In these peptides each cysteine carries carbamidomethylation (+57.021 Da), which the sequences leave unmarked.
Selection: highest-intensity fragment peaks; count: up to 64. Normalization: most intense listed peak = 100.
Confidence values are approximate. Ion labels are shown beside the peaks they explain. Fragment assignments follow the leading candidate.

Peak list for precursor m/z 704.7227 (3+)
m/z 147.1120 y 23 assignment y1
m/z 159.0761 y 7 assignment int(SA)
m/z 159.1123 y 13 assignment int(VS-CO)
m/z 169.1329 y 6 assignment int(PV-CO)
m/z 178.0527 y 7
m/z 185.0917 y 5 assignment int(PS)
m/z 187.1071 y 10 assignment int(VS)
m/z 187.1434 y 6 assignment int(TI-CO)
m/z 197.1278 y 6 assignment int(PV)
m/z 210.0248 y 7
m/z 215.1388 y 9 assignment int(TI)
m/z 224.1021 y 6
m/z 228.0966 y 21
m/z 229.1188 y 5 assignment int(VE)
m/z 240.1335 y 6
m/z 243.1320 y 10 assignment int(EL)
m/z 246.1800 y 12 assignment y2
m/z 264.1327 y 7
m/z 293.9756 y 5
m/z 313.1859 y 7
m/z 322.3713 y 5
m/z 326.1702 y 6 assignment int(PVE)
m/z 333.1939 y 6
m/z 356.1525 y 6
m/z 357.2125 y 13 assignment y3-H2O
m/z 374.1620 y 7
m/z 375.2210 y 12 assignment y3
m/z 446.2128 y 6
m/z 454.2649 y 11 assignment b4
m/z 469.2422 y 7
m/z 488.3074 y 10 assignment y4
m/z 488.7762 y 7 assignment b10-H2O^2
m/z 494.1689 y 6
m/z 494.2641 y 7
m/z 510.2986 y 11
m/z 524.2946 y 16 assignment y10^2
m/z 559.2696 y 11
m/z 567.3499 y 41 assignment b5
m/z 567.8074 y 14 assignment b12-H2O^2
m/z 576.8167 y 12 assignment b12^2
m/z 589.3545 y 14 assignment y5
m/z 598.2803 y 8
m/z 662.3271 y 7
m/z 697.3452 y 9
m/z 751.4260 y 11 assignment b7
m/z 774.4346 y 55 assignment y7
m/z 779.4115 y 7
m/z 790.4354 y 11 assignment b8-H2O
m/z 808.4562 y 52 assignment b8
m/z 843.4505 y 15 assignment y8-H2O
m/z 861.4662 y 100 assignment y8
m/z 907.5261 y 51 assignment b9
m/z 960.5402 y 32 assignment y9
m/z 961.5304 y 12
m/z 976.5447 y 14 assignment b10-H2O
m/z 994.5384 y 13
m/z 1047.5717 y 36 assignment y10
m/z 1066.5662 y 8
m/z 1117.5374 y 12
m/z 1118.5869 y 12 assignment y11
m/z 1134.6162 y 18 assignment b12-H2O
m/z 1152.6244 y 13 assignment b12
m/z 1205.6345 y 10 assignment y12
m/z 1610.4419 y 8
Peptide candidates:
- KPVELPSGVSASVSGQTIEVK 99%
Error: -0.5 ppm; Intensity explained: 76%; Bonds covered: 15 of 20; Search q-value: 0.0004; Measured neutral mass: 2111.146 Da; Residues whose order the peaks leave open: K1-E4, P6-S7, G15-Q16

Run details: The enzyme used for digestion was trypsin. Precursors were fragmented using HCD; instrument: Q Exactive.